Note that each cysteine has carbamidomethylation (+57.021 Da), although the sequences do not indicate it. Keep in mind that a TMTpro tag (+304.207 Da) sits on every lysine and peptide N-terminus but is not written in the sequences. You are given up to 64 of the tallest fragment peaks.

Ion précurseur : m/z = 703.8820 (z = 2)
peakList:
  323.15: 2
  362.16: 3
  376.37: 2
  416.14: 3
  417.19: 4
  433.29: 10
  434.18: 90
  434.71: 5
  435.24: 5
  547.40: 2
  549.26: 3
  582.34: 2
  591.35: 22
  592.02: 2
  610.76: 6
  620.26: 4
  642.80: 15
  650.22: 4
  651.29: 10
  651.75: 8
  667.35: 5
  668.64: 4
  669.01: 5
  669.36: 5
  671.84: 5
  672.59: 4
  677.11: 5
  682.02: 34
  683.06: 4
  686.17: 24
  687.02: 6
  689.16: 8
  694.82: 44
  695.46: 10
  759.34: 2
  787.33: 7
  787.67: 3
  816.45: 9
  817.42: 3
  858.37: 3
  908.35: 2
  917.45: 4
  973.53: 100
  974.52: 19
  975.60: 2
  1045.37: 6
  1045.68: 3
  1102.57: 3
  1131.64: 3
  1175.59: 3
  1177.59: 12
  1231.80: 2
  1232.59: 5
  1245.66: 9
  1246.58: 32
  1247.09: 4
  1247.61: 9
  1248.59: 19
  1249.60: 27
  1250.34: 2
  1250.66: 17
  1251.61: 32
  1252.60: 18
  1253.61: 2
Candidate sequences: {"GAGTPVADGTTR": 0.99}
Mods: only the fixed ones | Formula: C52[13C]7H100N16[15N]2O21 | Calculated monoisotopic mass: 1405.7486 Da | Error: +0.6 ppm | Cleavages seen: 9 of 11 | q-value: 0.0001 | Observed mass: 1405.749 Da
Fragment ions:
434.18 y4
549.26 y5
620.26 y6
816.45 y8
917.45 y9
974.52 y10
1045.68 y11
362.16 b1
433.29 b2
591.35 b4
787.33 b6
858.37 b7
973.53 b8
1131.64 b10
1232.59 b11
417.19 y4-NH3
694.82 precursor-H2O++
817.42 y8 13C
975.60 y10 13C

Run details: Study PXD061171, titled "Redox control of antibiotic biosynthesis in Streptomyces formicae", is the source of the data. Source organism: Streptomyces formicae. Conditions of this sample: material: whole-cell biomass; medium: SFM agar; time: 5 days growth. The proteins underwent trypsin digestion. Spectra were recorded on Orbitrap Eclipse using CID fragmentation. Fragment masses are of low resolution, good to about 0.5 m/z.